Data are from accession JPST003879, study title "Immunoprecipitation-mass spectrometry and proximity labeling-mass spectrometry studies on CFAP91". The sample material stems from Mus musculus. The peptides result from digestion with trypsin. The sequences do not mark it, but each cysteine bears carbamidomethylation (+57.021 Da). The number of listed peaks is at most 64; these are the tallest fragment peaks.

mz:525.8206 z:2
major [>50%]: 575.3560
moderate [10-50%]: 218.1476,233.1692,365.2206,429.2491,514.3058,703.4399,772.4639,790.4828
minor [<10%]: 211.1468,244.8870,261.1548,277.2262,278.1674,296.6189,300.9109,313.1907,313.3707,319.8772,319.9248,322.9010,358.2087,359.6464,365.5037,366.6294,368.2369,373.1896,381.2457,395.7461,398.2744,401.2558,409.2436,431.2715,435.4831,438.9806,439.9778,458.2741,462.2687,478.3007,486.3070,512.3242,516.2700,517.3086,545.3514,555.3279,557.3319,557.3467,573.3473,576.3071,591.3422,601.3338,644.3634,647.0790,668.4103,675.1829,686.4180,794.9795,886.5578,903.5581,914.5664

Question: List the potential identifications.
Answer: FLSKPIFAK
Match confidence: high

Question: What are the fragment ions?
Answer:
| m/z | ion |
|---|---|
| 575.3560 | y5 |
| 790.4828 | y7 |
| 365.2206 | y3 |
| 703.4399 | y6 |
| 429.2491 | internal PIFA |
| 218.1476 | y2 |
| 233.1692 | a2 |
| 772.4639 | y7-H2O |
| 573.3473 | b5 |
| 278.1674 | b5-H2O²⁺ |
| 261.1548 | b2 |
| 458.2741 | b4-H2O |
| 395.7461 | y7²⁺ |
| 903.5581 | y8 |
| 517.3086 | precursor-NH3²⁺ |
| 358.2087 | internal PIF |
| 668.4103 | b6-H2O |
| 478.3007 | y4 |
| 555.3279 | b5-H2O |
| 486.3070 | internal KPIF |
| 686.4180 | b6 |

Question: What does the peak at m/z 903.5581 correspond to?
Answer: m/z 903.5581 is assigned as y8, that is, the last 8 residues (LSKPIFAK), charge 1+.

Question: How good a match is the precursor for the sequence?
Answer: -0.7 ppm, based on a calculated m/z of 525.8210.

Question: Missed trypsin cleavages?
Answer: No missed cleavages.